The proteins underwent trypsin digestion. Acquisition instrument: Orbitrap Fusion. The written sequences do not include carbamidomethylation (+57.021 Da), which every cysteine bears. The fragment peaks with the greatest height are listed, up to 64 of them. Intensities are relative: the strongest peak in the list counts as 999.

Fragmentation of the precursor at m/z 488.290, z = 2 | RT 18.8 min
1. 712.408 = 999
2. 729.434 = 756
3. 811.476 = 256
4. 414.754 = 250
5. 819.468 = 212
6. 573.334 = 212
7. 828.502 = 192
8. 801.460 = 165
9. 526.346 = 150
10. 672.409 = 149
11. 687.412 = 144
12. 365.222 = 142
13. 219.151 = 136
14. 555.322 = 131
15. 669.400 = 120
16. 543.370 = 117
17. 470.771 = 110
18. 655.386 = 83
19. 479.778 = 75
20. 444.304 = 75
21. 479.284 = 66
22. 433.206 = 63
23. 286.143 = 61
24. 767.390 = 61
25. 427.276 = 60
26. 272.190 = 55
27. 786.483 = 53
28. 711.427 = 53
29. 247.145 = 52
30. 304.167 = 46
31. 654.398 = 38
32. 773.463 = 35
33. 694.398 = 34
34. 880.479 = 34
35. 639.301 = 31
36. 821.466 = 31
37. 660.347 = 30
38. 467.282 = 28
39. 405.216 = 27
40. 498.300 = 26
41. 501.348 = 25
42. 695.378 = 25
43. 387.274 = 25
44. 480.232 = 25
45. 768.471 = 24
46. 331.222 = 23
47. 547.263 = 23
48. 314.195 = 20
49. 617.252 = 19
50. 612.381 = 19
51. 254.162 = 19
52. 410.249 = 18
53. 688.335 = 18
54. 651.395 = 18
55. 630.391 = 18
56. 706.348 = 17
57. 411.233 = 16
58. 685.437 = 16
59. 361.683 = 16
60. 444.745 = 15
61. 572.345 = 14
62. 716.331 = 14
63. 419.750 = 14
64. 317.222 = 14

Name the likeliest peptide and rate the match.
FVGEVLRR [0.99]

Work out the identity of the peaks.
712.408 → y(6)-NH3
729.434 → y(6)
811.476 → y(7)-NH3
414.754 → y(7)(2+)
828.502 → y(7)
801.460 → b(7)
526.346 → y(4)-NH3
672.409 → y(5)
365.222 → y(6)(2+)
219.151 → a(2)
543.370 → y(4)
655.386 → y(5)-NH3
479.778 → p-NH3(2+)
444.304 → y(3)
479.284 → p-H2O(2+)
433.206 → b(4)
427.276 → y(3)-NH3
272.190 → y(4)(2+)
711.427 → y(6)-H2O
247.145 → b(2)
304.167 → b(3)
654.398 → y(5)-H2O
773.463 → a(7)
498.300 → int EVLR
331.222 → y(2)
314.195 → y(2)-NH3

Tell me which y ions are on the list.
y2, y3, y4, y5, y6 and y7.

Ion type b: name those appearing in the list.
b2, b3, b4 and b7.